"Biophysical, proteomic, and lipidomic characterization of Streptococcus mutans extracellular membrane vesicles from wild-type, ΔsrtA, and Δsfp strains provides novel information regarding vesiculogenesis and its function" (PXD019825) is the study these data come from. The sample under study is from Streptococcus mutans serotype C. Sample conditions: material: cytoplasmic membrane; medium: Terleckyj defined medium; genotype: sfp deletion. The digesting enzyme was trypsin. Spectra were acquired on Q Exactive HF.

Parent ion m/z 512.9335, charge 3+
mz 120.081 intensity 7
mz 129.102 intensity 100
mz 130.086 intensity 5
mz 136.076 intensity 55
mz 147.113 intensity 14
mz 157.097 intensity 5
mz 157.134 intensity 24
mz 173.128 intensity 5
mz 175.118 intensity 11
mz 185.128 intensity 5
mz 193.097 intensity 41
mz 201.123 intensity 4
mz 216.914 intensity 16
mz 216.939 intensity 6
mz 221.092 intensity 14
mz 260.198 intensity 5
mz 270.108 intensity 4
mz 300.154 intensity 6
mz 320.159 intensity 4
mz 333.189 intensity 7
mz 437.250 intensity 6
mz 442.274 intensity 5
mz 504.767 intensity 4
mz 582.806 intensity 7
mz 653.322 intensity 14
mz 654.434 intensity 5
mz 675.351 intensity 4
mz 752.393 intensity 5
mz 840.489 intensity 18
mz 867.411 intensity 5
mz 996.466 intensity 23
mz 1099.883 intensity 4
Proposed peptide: IADLKEDVSEYVR
Confidence: 0.99
Elemental formula: C67H109N17O24; Calculated monoisotopic mass: 1535.7831 Da; Precursor error: -2.9 ppm; Share of listed intensity explained: 35%; Measured neutral mass: 1535.779 Da; Order taken from the database: I1-A2, L4-K5, S9-E10, Y11-V12
Labelled peaks:
Y immonium: 136.076
a2: 157.134
y1: 175.118
b2: 185.128
b3: 300.154
y3: 437.250
y5: 653.322
y6: 752.393
y7: 867.411
y8: 996.466